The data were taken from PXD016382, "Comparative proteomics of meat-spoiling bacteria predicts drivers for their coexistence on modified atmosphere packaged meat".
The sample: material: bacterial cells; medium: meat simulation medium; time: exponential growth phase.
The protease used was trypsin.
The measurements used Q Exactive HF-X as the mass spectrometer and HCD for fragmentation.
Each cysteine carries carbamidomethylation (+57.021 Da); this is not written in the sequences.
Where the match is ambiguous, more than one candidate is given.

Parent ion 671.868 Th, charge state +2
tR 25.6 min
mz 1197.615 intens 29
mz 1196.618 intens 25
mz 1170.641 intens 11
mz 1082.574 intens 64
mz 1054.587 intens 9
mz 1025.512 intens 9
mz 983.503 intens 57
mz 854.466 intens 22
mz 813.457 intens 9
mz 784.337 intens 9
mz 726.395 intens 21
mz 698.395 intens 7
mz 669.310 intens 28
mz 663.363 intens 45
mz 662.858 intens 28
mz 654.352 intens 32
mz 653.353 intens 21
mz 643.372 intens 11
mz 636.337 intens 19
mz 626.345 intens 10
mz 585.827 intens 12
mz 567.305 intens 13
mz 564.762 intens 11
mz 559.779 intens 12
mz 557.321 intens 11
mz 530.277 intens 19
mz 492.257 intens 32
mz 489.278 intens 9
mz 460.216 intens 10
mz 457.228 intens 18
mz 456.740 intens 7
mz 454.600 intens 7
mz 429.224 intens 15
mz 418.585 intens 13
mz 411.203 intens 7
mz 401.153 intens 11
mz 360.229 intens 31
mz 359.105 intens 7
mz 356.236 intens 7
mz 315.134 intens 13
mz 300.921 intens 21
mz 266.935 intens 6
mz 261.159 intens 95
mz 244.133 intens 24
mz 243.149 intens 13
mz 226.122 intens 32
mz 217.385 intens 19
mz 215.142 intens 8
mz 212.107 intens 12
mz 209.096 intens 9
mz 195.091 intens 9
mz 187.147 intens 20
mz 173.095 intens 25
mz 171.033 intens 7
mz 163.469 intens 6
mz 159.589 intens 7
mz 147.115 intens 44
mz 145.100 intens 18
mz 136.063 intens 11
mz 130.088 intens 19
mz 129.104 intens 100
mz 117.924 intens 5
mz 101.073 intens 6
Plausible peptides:
  ATGSGRPVQEVNK	99%
Elemental formula: C55H95N19O20
Calculated monoisotopic mass: 1341.7001 Da
Intensity explained: 62%
Bond coverage: 7 of 12
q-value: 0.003
Protein match: Signal recognition particle protein (ffh, A0A1D2K7G6)
Species: Brochothrix thermosphacta
Neutral mass: 1341.721 Da
Residues the ladder does not order: A1-T2, G3-R6, P7-V8
Peak annotations:
  147.115 y1
  261.159 y2
  360.229 y3
  489.278 y4
  813.457 y7
  1170.641 y11
  585.827 y11++
  173.095 b2
  530.277 b6
  726.395 b8
  854.466 b9
  983.503 b10
  492.257 b10++
  1082.574 b11
  1196.618 b12
  129.104 y1-H2O
  130.088 y1-NH3
  243.149 y2-H2O
  244.133 y2-NH3
  698.395 y6-H2O
  212.107 b3-H2O
  145.100 a2
  662.858 p-H2O++
  663.363 p-NH3++
  101.073 imm Q
  1197.615 b12 isotope